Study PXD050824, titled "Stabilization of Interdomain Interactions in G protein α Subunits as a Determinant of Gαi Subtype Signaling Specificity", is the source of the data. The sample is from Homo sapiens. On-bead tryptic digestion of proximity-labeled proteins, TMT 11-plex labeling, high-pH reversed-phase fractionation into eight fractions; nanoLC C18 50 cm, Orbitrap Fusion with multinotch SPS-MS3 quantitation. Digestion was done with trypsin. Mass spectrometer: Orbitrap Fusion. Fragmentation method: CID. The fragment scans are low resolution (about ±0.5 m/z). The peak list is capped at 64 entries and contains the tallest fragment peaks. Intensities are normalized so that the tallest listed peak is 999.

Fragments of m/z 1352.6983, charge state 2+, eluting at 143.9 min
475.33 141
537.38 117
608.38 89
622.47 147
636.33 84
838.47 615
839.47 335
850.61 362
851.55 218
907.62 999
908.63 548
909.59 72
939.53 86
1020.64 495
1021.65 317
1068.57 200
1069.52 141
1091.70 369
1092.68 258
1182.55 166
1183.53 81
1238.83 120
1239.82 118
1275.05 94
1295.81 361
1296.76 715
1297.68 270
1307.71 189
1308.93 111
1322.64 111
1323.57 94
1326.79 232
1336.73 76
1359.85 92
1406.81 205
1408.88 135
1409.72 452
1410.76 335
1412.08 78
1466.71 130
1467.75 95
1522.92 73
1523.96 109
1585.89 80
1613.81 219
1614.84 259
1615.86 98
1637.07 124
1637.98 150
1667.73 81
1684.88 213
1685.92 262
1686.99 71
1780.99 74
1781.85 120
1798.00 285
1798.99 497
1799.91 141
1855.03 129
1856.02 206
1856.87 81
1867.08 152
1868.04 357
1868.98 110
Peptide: [+229.1629]-FC[+57.0215]VSDTENNLGFALGPMFVK[+229.1629]
Estimated probability: 99%
Mods: a TMT 6/10/11-plex tag on the N-terminus, carbamidomethylation on C2 and a TMT 6/10/11-plex tag on K20; Chemical formula: C117[13C]8H192N26[15N]2O34S2; Precursor mass error: +0.5 ppm; Bond coverage: 15 of 19; Protein's organism: Homo sapiens; Observed mass: 2703.382 Da; Residues the ladder does not order: F1-C2, S4-D5, P16-M17, V19-K20
Fragment ions:
475.33 141 y2
537.38 117 b2
608.38 89 a3
622.47 147 y3
636.33 84 b3
838.47 615 b5
839.47 335 b5 iso1
850.61 362 y5
851.55 218 y5 iso1
907.62 999 y6
908.63 548 y6 iso1
909.59 72 none
939.53 86 b6
1020.64 495 y7
1021.65 317 y7 iso1
1068.57 200 b7
1069.52 141 b7 iso1
1091.70 369 y8
1092.68 258 y8 iso1
1182.55 166 b8
1183.53 81 b8 iso1
1238.83 120 y9
1239.82 118 none
1275.05 94 none
1295.81 361 y10
1296.76 715 b9
1297.68 270 b9 iso1
1307.71 189 none
1308.93 111 none
1322.64 111 none
1323.57 94 none
1326.79 232 none
1336.73 76 none
1359.85 92 none
1406.81 205 none
1408.88 135 y11
1409.72 452 b10
1410.76 335 b10 iso1
1412.08 78 none
1466.71 130 b11
1467.75 95 b11 iso1
1522.92 73 y12
1523.96 109 none
1585.89 80 a12
1613.81 219 b12
1614.84 259 b12 iso1
1615.86 98 none
1637.07 124 y13
1637.98 150 y13 iso1
1667.73 81 none
1684.88 213 b13
1685.92 262 b13 iso1
1686.99 71 none
1780.99 74 b14-NH3
1781.85 120 none
1798.00 285 b14
1798.99 497 none
1799.91 141 none
1855.03 129 b15
1856.02 206 none
1856.87 81 none
1867.08 152 y15
1868.04 357 none
1868.98 110 none